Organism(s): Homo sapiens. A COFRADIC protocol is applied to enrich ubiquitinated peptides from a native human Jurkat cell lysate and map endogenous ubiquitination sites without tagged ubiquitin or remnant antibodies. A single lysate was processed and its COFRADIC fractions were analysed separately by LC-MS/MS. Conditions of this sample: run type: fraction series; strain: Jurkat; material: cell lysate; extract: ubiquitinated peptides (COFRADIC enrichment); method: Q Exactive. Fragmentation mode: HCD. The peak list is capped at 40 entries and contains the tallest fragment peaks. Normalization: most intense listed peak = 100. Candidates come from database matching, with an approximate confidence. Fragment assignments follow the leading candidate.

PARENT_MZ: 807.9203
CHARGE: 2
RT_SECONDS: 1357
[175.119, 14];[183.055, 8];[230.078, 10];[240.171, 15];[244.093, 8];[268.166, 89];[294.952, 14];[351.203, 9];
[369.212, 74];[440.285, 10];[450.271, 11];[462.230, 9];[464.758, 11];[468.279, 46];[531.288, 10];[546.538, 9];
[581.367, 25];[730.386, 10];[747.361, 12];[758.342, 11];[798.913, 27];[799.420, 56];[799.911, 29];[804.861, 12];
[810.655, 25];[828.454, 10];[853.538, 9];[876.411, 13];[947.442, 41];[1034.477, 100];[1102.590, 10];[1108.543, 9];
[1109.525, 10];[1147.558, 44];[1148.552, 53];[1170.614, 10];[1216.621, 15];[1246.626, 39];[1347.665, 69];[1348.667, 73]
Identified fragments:
y1: 175.119
a2: 240.171
b2: 268.166
b3-H2O: 351.203
b3: 369.212
a4: 440.285
b4-H2O: 450.271
b4: 468.279
y4: 531.288
b5: 581.367
y6: 747.361
precursor-H2O²⁺: 798.913
y7: 876.411
y8: 947.442
y9: 1034.477
y10: 1147.558
y10 isotope: 1148.552
y11: 1246.626
y12: 1347.665
y12 isotope: 1348.667
Best candidate: (+42.01)-PKTVLSAESEELNR, 99%
Modifications: acetylation on the N-terminus
Molecular formula: C68H115N19O26
Calculated mass: 1613.8261 Da
Error: -0.0 ppm
Matched intensity: 73%
Protein: Mediator of RNA polymerase II transcription subunit 23 (MED23, Q9ULK4)
Organism: Homo sapiens
Order taken from the database: P1-K2, S9-E10, E11-N13